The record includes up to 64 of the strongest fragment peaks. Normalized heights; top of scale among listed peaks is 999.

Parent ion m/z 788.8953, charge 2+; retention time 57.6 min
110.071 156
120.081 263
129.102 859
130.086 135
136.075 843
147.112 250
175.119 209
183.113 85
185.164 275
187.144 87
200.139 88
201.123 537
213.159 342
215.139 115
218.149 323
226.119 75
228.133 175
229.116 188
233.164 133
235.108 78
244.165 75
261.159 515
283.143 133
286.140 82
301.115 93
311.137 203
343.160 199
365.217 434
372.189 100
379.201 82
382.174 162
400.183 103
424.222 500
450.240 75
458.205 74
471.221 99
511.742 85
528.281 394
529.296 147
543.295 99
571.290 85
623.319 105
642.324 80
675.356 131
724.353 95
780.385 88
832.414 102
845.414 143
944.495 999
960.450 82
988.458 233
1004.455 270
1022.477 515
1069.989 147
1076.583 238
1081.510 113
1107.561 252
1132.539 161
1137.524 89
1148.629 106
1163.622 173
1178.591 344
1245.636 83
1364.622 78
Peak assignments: 129.10 [y(1)-H2O] | 130.09 [y(1)-NH3] | 136.08 [Y immonium] | 147.11 [y(1)] | 185.16 [a(2)] | 213.16 [b(2)] | 226.12 [PGA internal] | 343.16 [LND internal] | 511.74 [y(10)²⁺] | 780.39 [parent-NH3²⁺] | 1022.48 [y(10)] | 1364.62 [y(13)]
Suggested sequence: LVLNDPGADDSGLYK [0.90]
PTMs: none
Molecular formula: C69H109N17O25
Calculated monoisotopic mass: 1575.7781 Da
Mass error: -1.3 ppm
Share of listed intensity explained: 28%
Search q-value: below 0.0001
Measured neutral mass: 1575.776 Da

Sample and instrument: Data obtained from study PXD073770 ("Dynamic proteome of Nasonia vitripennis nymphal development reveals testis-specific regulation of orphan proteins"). The specimen is from Nasonia vitripennis. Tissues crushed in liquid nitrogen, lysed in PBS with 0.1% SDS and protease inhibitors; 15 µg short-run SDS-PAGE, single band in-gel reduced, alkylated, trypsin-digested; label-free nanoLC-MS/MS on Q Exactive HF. The digest was prepared with trypsin. For these measurements the instrument was Q Exactive HF.